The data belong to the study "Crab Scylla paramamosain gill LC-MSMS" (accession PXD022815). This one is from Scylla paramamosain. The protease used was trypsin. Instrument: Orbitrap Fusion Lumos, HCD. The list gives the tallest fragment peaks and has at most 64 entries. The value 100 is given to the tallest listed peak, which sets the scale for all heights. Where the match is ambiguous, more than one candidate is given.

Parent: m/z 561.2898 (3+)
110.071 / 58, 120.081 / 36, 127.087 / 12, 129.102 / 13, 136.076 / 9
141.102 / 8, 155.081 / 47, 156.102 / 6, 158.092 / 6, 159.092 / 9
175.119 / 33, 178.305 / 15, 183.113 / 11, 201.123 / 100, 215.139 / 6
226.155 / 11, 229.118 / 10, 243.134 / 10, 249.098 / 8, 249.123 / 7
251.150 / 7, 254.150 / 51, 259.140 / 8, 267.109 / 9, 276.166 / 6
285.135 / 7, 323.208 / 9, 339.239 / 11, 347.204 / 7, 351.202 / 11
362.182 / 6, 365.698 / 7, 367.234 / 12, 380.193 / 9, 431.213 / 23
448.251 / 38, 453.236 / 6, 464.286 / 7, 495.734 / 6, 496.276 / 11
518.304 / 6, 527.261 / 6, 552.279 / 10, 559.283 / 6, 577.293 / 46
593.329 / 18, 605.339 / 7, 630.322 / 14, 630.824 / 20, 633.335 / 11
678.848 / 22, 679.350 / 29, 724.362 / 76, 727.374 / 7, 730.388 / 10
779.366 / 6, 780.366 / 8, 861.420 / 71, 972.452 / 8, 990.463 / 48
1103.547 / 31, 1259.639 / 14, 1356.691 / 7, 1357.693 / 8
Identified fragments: 175.12 y1; 276.17 y2; 347.20 y3; 448.25 y4; 577.29 y5; 724.36 y6; 861.42 y7; 431.21 y7^2; 990.46 y8; 495.73 y8^2; 1103.55 y9; 552.28 y9^2; 1259.64 y11; 630.32 y11^2; 1356.69 y12; 678.85 y12^2; 727.37 y13^2; 229.12 b2; 158.09 y1-NH3; 259.14 y2-NH3; 559.28 y5-H2O; 972.45 y8-H2O; 201.12 a2; 127.09 int(PG-CO); 155.08 int(PG); 215.14 int(LE-CO); 243.13 int(LE); 249.10 int(EH-H2O); 254.15 int(PGV); 267.11 int(EH); 285.14 int(HF); 351.20 int(PPGV); 362.18 int(LEH-H2O); 367.23 int(PGVL); 380.19 int(LEH); 464.29 int(PPGVL); 496.28 int(PGVLE); 527.26 int(LEHF); 593.33 int(PPGVLE); 633.34 int(PGVLEH); 110.07 imm H; 120.08 imm F; 630.82 y11^2 isotope; 679.35 y12^2 isotope; 1357.69 y12 isotope
ID: DLPPGVLEHFETATR
ID confidence: 0.99
Runners-up: none found
Modifications: none; Precursor error: +0.3 ppm; Explained intensity: 86%; Bonds covered: 12 of 14; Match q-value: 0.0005; Residues the ladder does not order: D1-L2, G5-V6